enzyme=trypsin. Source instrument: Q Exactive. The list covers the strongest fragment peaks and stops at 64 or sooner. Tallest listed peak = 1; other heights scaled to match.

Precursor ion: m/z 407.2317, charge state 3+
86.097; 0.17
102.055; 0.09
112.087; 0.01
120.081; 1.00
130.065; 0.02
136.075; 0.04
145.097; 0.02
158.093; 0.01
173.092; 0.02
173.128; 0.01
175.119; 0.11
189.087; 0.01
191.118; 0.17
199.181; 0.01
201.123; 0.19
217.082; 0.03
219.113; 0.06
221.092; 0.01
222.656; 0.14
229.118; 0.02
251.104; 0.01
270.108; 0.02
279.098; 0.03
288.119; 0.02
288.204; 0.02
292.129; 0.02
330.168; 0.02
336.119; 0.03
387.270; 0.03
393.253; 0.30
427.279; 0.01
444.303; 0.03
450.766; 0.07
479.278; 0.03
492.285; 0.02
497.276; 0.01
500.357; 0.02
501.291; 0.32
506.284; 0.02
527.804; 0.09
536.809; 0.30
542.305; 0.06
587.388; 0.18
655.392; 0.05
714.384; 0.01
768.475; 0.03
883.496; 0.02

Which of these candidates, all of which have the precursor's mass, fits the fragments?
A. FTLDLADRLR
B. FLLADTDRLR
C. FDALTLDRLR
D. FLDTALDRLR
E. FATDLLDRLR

E.

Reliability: confident
What each peak is: y(1) (175.119), y(2) (288.204), y(3) (444.303), y(3)(2+) (222.656), y(6)(2+) (393.253), y(7)(2+) (450.766), y(8)(2+) (501.291), y(9)(2+) (536.809), b(2) (219.113), y(1)-NH3 (158.093), y(3)-NH3 (427.279), y(4)-NH3 (542.305), y(5)-NH3 (655.392), y(6)-NH3 (768.475), y(7)-NH3 (883.496), y(8)-H2O(2+) (492.285), y(9)-H2O(2+) (527.804), a(2) (191.118), AT-CO internal (145.097), AT internal (173.092), TD-CO internal (189.087), DL-CO internal (201.123), TD internal (217.082), DL internal (229.118), ATD-H2O internal (270.108), ATD internal (288.119), TDL internal (330.168), L/I immonium (86.097), R-NH3 immonium (112.087), F immonium (120.081)